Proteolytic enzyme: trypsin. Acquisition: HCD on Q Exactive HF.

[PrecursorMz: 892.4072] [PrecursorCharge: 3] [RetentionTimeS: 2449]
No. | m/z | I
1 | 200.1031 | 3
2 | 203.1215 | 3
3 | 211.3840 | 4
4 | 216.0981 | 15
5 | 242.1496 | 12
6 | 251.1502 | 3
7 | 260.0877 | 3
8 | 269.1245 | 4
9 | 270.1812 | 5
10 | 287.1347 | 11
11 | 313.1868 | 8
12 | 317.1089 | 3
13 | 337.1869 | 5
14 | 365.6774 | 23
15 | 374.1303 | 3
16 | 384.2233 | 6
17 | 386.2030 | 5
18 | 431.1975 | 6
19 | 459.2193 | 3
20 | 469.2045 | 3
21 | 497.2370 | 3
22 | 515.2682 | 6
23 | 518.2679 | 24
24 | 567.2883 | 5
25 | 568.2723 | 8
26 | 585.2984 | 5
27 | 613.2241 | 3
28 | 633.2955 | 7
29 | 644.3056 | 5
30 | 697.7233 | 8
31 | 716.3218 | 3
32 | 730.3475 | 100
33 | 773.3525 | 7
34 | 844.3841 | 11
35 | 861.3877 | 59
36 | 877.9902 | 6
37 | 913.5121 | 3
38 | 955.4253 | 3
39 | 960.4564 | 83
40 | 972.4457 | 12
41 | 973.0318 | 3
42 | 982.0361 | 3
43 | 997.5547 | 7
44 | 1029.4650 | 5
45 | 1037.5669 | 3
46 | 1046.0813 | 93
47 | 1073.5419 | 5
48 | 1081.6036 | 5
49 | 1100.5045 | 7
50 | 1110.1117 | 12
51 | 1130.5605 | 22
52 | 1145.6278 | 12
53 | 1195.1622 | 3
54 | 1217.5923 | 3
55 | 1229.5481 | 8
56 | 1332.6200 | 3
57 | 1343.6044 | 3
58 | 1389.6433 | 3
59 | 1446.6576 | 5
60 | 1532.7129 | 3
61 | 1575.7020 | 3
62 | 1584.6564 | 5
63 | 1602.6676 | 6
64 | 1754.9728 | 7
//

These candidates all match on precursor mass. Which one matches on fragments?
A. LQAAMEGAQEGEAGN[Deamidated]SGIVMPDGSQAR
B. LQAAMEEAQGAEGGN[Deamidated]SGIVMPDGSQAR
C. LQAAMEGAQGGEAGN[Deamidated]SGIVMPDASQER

Answer: B
The b and y ions that match come to 20 for A, 26 for B and 6 for C.

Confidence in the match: 99%
Identified fragments: [(730.35, "y7"), (960.46, "y9"), (861.39, "y8"), (518.27, "y5"), (365.68, "y7++"), (1130.56, "y11"), (216.10, "internal SQ"), (972.45, "b9"), (242.15, "b2"), (287.13, "internal SQA"), (844.38, "b8"), (313.19, "b3"), (1229.55, "b12"), (633.30, "y6"), (1100.50, "b11"), (773.35, "b7"), (431.20, "y8++"), (1602.67, "b17"), (384.22, "b4"), (515.27, "b5"), (1029.47, "b10"), (1446.66, "y15"), (644.31, "b6"), (1073.54, "y10"), (1584.66, "b17-H2O"), (270.18, "internal GIV"), (269.12, "internal SQA-H2O"), (1332.62, "y13"), (1575.70, "y16"), (200.10, "internal QA"), (955.43, "b9-NH3"), (1389.64, "y14"), (1217.59, "y12"), (317.11, "internal GGN[Deamidated]S"), (260.09, "internal GN[Deamidated]S")]